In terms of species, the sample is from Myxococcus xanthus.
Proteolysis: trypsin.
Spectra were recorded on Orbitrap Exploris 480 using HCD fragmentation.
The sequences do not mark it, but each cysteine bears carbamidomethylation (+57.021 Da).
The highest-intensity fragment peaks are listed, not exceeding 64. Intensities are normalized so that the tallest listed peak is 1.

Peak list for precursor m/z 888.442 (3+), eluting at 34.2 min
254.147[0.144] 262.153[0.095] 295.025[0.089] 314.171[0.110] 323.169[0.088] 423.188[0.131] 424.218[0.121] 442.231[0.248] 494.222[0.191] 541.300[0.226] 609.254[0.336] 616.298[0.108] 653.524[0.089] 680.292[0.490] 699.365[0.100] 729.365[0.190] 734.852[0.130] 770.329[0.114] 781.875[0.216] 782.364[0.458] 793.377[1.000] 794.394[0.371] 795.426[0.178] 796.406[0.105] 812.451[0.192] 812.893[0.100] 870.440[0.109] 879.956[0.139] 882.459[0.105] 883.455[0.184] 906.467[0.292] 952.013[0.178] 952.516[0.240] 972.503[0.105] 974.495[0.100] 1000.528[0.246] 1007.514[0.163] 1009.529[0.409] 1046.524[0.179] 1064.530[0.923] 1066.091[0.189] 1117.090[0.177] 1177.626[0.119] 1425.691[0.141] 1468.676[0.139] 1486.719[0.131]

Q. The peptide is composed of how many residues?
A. 26 residues long.

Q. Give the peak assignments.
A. 423.19 -> y3 +M[Oxidation]EK; 494.22 -> y4 +A; 609.25 -> y5 +D; 680.29 -> y6 +A; 793.38 -> y7 +I; 906.47 -> y8 +I; 1007.51 -> y9 +T; 1064.53 -> y10 +G; 1177.63 -> y11 +I; 314.17 -> b3 +EIA; 442.23 -> b4 +Q; 541.30 -> b5 +V; 699.37 -> b7 +GT; 812.45 -> b8 +I; 1486.72 -> b15; 616.30 -> y6-CH4SO; 1000.53 -> y10-CH4SO; 1046.52 -> y10-H2O; 781.88 -> y15-NH3^2+; 424.22 -> b4-H2O; 795.43 -> b8-NH3; 882.46 -> b9-NH3; 952.52 -> b10-H2O; 1468.68 -> b15-H2O

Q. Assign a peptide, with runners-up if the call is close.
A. EIAQVGTISANGDETIGTIIADAM[Oxidation]EK [firm]

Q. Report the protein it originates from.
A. Chaperonin GroEL 2 (groEL2, Q1D2S1), residues 142 to 167.

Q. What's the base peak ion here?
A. m/z 793.377 is y7: the last 7 residues (IADAMEK), charge 1+.